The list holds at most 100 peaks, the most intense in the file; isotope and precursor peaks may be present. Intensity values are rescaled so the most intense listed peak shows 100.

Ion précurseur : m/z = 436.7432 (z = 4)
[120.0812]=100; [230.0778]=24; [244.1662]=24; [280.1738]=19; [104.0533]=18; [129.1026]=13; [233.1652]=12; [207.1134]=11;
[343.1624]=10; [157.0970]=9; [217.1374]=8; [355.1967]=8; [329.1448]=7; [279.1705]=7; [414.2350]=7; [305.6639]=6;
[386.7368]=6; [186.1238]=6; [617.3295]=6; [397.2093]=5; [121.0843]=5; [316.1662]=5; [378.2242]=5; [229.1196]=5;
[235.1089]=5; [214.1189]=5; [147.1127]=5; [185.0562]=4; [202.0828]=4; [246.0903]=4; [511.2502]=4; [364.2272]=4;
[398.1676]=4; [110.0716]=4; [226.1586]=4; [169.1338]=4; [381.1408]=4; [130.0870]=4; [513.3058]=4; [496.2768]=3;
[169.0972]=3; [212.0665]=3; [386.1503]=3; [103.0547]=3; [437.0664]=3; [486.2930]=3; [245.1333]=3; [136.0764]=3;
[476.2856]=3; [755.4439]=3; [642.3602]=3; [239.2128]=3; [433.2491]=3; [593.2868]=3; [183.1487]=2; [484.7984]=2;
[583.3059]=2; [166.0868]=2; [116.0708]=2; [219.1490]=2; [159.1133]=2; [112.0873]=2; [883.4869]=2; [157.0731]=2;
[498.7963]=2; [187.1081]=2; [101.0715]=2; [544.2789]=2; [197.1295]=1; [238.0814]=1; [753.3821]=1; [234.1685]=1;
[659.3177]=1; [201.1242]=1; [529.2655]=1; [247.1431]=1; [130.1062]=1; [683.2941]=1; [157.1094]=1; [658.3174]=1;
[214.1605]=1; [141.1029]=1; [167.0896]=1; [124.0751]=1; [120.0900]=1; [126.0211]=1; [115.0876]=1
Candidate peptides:
1. KRN[Deamidated]EILQLMMIEPK 0.90
Modified residues: deamidation on N3
Elemental formula: C76H134N20O22S2
Calculated monoisotopic mass: 1742.9423 Da
Mass error: +0.8 ppm
Cleavages seen: 8 of 13
Observed mass: 1742.944 Da
Residues whose order the peaks leave open: K1-I5, Q7-L8
What each peak is: 147.1127: y1; 244.1662: y2; 187.1081: y3^2+; 486.2930: y4; 617.3295: y5; 642.3602: b5; 755.4439: b6; 378.2242: b6^2+; 498.7963: b8^2+; 129.1026: y1-H2O; 130.0870: y1-NH3; 355.1967: y3-H2O; 433.2491: b7-H2O^2+; 101.0715: imm. Q; 104.0533: imm. M; 112.0873: imm. R-NH3; 130.1062: y1-H2O isotope

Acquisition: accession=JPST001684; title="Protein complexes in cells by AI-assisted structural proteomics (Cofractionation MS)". Material from Bacillus subtilis subsp. subtilis str. 168 was analysed. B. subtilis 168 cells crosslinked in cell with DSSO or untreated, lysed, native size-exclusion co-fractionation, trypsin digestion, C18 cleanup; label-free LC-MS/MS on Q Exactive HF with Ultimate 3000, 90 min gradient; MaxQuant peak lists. Recorded for this sample: strain: 168. Proteolysis was carried out with trypsin.